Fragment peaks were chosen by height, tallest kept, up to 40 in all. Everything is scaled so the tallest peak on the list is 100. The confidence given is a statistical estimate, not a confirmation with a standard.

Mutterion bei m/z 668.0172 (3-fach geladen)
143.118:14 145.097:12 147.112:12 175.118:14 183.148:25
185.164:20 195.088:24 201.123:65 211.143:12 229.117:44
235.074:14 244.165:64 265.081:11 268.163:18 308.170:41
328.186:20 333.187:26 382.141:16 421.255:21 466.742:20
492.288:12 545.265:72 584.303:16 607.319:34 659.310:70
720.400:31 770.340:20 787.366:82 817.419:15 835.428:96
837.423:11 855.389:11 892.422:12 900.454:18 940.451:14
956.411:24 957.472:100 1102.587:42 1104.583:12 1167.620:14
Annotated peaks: {"175.118": "y1 +R", "333.187": "y3 +SA", "545.265": "y5 +PD", "659.310": "y6 +N", "787.366": "y7 +Q", "900.454": "y8 +I", "957.472": "y9 +G", "1167.620": "y11 +PL", "584.303": "y11^2", "195.088": "b2 +GH", "308.170": "b3 +L", "421.255": "b4 +I", "492.288": "b5 +A", "607.319": "b6 +D", "720.400": "b7 +I", "835.428": "b8 +D", "466.742": "b9^2 +P", "1102.587": "b11 +LG", "770.340": "y7-NH3", "940.451": "y9-NH3", "817.419": "b8-H2O", "183.148": "internal-PL-CO", "201.123": "internal-DI-CO", "211.143": "internal-PL", "229.117": "internal-DI", "268.163": "internal-PLG"}
Best hit: GHLIADIDPLGIQNPDSAR (secure)
Mods: none; Chemical formula: C86H140N26O29; Precursor error: +0.9 ppm; Intensity explained: 79%; Bonds covered: 15 of 18; Protein match: 2-oxoglutarate dehydrogenase, mitochondrial (A0A7M7QGC6); Location: 142-160; Species: Nasonia vitripennis; Precursor neutral mass: 2001.030 Da

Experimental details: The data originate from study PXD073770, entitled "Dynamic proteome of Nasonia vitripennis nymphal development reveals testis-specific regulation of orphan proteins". The sample analysed here came from Nasonia vitripennis. Proteolysis: trypsin. The measurements were made on Q Exactive HF.